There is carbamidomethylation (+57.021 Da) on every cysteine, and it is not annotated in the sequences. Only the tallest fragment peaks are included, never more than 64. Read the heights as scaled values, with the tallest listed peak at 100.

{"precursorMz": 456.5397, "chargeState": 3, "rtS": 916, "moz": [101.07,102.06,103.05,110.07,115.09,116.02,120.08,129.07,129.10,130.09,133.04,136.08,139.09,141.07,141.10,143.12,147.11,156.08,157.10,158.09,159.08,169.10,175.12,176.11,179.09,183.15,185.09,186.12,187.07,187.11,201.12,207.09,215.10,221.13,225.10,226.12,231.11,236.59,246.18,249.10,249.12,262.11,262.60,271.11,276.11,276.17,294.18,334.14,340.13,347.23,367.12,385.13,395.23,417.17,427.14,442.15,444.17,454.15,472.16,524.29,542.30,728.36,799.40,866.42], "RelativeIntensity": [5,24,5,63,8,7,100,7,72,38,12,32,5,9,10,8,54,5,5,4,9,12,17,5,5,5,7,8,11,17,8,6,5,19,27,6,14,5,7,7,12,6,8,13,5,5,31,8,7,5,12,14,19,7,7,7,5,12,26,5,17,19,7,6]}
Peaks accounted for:
- y1 +K, 147.11
- y2 +F, 294.18
- y3 +T, 395.23
- y4 +F, 542.30
- y6 +GE, 728.36
- y7 +A, 799.40
- b3 +CSH, 385.13
- b4 +S, 472.16
- b4++, 236.59
- y1-H2O, 129.10
- y1-NH3, 130.09
- y2-H2O, 276.17
- y4-H2O, 524.29
- b3-H2O, 367.12
- b4-H2O, 454.15
- b5-H2O++, 276.11
- a1, 133.04
- a4, 444.17
- internal-AG-CO, 101.07
- internal-AG, 129.07
- internal-PA-CO, 141.10
- internal-SP-CO, 157.10
- internal-GE-CO, 159.08
- internal-PA, 169.10
- internal-SP, 185.09
- internal-GE, 187.07
- internal-SH-H2O, 207.09
- internal-FT-CO, 221.13
- internal-SH, 225.10
- internal-PAG, 226.12
- internal-FT-H2O, 231.11
- internal-FT, 249.12
- internal-GEF, 334.14
- imm(E), 102.06
- imm(H), 110.07
- imm(F), 120.08
Top hit: CSHSPAGEFTFK, near certain, 99%
Modified residues: only the fixed ones | Elemental formula: C60H86N16O19S | Error: -0.2 ppm | Intensity explained: 75% | Species: Homo sapiens | Order not shown by the fragments: C1-H3, G7-E8

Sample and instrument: This sample is of Homo sapiens origin. The protease here was trypsin. Tandem mass spectra were obtained by HCD.